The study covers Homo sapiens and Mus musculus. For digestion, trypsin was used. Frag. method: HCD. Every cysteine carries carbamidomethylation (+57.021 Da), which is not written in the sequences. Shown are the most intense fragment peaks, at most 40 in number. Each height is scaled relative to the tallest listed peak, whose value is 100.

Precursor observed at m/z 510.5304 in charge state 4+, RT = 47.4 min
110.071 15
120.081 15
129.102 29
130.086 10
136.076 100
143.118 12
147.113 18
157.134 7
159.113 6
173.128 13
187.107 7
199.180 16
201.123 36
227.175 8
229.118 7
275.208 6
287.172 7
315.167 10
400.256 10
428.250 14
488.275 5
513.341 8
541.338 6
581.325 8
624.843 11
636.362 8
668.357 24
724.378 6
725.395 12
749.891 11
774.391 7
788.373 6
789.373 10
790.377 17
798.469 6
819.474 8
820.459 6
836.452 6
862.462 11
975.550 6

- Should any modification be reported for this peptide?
  Yes, it bears oxidation on M15.

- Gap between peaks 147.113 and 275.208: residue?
  The spacing comes out at 128.095. That corresponds to lysine (K), residue mass 128.095.

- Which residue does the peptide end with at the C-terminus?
  Lysine (K)

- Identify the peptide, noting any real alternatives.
  1) ILGSGIYSSSVLHGM[+15.9949]VFKK	99%

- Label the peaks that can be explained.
  imm H 110.071, imm F 120.081, y1-H2O+ 129.102, y1-NH3+ 130.086, imm Y 136.076, y1+ 147.113, int. SV-CO 159.113, int. SV 187.107, a2+ 199.180, b2+ 227.175, y2+ 275.208, int. LGSG 315.167, a5+ 400.256, b5+ 428.250, y8++ 488.275, a6+ 513.341, b6+ 541.338, y10++ 581.325, y11++ 624.843, y12-CH4SO++ 636.362, y12++ 668.357, y6+ 725.395, y13++ 749.891, y7+ 862.462, y8+ 975.550

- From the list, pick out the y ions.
  y1, y2, y6, y7, y8, y10, y11, y12 and y13.

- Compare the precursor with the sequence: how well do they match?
  The calculated m/z is 510.5303, so the error is +0.2 ppm.

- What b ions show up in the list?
  b2, b5 and b6.